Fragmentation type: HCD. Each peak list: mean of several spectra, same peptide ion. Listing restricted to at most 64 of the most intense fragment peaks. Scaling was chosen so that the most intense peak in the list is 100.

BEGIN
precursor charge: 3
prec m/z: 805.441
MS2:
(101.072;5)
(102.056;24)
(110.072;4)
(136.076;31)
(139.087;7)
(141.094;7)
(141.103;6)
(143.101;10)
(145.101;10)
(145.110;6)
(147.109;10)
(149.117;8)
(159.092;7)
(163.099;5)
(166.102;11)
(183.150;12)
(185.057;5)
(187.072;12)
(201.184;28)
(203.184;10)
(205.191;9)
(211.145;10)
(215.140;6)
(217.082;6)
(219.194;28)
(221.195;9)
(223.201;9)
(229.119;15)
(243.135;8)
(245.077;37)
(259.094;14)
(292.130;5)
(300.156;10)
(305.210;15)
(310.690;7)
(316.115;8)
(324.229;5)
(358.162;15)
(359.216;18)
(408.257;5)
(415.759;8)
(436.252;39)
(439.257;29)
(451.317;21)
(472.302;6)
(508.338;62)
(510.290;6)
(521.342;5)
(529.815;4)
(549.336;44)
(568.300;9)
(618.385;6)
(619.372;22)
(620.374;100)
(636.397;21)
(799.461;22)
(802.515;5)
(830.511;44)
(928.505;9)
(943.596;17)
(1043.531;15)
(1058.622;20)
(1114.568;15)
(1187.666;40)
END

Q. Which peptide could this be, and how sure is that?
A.
#1 (+304.21)-MIAPILDEIADEYQGK(+304.21)	99%

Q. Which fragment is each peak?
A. 101.072 -> immonium Q, 102.056 -> immonium E, 136.076 -> immonium Y, 183.150 -> int(PI-CO), 187.072 -> int(AD), 211.145 -> int(PI), 215.140 -> int(EI-CO), 217.082 -> int(DE-CO), 229.119 -> int(LD), 243.135 -> int(EI), 245.077 -> int(DE), 292.130 -> int(YQ), 300.156 -> int(IAD), 305.210 -> intact tag, 316.115 -> int(ADE), 324.229 -> int(PIL), 358.162 -> int(LDE), 408.257 -> a1, 436.252 -> b1, 439.257 -> int(PILD), 451.317 -> y1, 508.338 -> y2, 521.342 -> a2, 549.336 -> b2, 568.300 -> int(PILDE), 618.385 -> y3-H2O, 619.372 -> y3-NH3, 620.374 -> b3, 636.397 -> y3, 799.461 -> y4, 802.515 -> a5, 830.511 -> b5, 928.505 -> y5, 943.596 -> b6, 1043.531 -> y6, 1058.622 -> b7, 1114.568 -> y7, 1187.666 -> b8

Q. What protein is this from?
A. Thioredoxin 1 (trxA, P0AA25), residues 38 to 53.